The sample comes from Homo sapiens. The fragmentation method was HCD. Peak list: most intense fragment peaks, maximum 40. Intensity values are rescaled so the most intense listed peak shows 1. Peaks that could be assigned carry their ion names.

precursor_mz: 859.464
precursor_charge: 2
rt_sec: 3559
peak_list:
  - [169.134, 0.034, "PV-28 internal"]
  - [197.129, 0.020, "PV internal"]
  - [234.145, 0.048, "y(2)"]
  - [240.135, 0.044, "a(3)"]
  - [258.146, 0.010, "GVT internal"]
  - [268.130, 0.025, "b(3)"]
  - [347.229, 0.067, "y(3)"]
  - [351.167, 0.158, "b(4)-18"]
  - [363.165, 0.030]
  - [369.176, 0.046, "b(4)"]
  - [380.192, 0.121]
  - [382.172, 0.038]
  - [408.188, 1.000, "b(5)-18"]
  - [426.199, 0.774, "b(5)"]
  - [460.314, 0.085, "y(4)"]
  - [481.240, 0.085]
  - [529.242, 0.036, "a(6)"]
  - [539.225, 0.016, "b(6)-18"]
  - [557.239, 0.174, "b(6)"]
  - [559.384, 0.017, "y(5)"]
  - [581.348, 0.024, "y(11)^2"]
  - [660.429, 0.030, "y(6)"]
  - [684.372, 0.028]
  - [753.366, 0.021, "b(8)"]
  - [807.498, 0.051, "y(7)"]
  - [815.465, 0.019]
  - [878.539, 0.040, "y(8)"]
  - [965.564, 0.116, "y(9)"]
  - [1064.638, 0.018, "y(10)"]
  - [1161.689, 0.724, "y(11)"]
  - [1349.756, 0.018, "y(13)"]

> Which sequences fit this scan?
#1 [Gln->pyro-Glu]-QGVTGMPVSAFTVILSK, probability 0.99